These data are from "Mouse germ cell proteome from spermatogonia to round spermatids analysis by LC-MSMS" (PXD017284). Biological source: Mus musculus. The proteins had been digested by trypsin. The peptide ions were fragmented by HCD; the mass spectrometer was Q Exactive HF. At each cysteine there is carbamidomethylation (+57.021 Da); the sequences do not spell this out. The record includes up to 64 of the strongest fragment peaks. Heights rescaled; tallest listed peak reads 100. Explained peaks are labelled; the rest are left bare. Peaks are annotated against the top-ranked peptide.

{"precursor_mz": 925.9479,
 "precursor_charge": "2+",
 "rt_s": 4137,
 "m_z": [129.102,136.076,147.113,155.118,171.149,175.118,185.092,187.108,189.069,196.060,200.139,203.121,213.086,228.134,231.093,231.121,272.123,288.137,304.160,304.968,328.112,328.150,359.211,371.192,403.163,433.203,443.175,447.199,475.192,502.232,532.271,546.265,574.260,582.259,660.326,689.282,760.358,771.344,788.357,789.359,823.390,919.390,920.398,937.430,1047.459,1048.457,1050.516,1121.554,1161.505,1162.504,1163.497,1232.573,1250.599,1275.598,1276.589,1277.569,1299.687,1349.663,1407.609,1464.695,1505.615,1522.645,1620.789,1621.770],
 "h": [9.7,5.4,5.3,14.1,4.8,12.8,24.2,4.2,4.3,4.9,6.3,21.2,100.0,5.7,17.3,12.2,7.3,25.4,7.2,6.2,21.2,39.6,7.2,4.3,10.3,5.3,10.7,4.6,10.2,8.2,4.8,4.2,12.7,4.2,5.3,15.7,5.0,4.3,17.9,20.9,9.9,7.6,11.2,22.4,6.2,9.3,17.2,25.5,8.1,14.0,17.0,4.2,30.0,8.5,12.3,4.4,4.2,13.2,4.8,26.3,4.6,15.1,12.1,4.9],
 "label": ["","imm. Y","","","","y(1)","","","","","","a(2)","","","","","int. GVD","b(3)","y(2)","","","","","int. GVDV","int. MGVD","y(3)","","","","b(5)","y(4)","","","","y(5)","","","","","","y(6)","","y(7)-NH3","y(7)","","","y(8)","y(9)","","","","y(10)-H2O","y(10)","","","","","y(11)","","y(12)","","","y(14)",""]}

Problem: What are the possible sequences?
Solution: VMGVDVEALNYQVEER - high, 99%
Further peaks fit a co-eluting peptide: SYSHVDVMQNIMDPDP (2+), giving 328.150 [y(3)], 443.175 [y(4)], 475.192 [b(4)], 574.260 [b(5)], 689.282 [b(6)], 788.357 [b(7)], 919.390 [b(8)], 1047.459 [b(9)]